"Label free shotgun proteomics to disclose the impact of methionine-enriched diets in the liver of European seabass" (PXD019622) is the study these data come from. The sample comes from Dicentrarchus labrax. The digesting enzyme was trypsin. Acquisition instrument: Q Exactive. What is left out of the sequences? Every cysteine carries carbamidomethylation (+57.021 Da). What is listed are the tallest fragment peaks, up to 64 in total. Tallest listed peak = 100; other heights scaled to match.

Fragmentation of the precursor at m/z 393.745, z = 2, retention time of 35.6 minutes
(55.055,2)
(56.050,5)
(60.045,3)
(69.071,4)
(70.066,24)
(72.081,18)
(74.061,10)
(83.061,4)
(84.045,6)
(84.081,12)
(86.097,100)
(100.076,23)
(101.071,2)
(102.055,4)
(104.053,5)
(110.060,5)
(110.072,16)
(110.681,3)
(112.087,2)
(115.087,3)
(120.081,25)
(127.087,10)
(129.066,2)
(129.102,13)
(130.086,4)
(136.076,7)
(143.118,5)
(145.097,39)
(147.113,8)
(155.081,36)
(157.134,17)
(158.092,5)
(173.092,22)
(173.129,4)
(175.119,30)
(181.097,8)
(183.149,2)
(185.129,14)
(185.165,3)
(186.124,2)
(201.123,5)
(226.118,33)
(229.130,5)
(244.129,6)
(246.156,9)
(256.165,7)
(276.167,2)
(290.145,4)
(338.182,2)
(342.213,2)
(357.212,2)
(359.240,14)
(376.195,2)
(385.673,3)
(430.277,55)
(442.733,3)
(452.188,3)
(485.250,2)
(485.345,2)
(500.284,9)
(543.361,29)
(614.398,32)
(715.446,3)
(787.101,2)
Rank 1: ATALALAR, confident, 99%
Modified residues: none; Formula: C34H63N11O10; Monoisotopic mass: 785.4759 Da; Matched intensity: 63%; Organism: Dicentrarchus labrax; Precursor neutral mass: 785.475 Da; Residues the ladder does not order: none
Labelled peaks:
T immonium	74.061
L/I immonium	86.097
R-NH3 immonium	112.087
a2	145.097
b2-H2O	155.081
internal AL-CO	157.134
y1-NH3	158.092
b2	173.092
y1	175.119
internal AL	185.129
b3-H2O	226.118
y2-NH3	229.130
b3	244.129
y2	246.156
internal ALA	256.165
y3-NH3	342.213
b4	357.212
y3	359.240
y4	430.277
y5	543.361
y6	614.398
y7	715.446